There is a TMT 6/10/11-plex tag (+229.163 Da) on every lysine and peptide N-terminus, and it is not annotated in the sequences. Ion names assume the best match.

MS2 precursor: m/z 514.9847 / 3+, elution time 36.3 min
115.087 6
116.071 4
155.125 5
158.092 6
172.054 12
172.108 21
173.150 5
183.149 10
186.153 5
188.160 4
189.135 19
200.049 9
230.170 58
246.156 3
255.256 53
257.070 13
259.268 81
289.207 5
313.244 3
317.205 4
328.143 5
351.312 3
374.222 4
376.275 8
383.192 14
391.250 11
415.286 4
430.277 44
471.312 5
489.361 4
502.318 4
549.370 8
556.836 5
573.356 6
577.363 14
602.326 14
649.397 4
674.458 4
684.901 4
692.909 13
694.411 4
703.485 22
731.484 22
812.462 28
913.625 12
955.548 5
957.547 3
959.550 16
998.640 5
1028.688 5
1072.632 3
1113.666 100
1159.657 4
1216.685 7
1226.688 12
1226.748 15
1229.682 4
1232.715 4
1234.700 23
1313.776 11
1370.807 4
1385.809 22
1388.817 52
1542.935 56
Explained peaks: 189.135: y1, 246.156: y2, 430.277: y4, 602.326: y6, 812.462: y8, 317.205: b1, 374.222: b2, 731.484: b3, 471.312: b5^2, 998.640: b6, 1113.666: b7, 1226.748: b8, 649.397: b9^2, 172.108: y1-NH3, 289.207: a1, 703.485: a3, 1542.935: p, 383.192: internal-PIGD, 230.170: whole tag
Ranking:
  SGKPIGDIAGR(+14.02), probability 0.90
Modified residues: methylation on R11
Backbone bonds with an ion: 9 of 10
Observed mass: 1541.932 Da
Order not shown by the fragments: P4-I5

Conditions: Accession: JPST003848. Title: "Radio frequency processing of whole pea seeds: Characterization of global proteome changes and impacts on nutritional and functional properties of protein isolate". Sample species: Lathyrus oleraceus subsp. oleraceus. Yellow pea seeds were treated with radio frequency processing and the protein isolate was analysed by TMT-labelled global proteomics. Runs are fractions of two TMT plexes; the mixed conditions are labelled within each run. Recorded for this sample: material: seed protein isolate. Protein digestion was performed with trypsin. Instrument used: Q Exactive.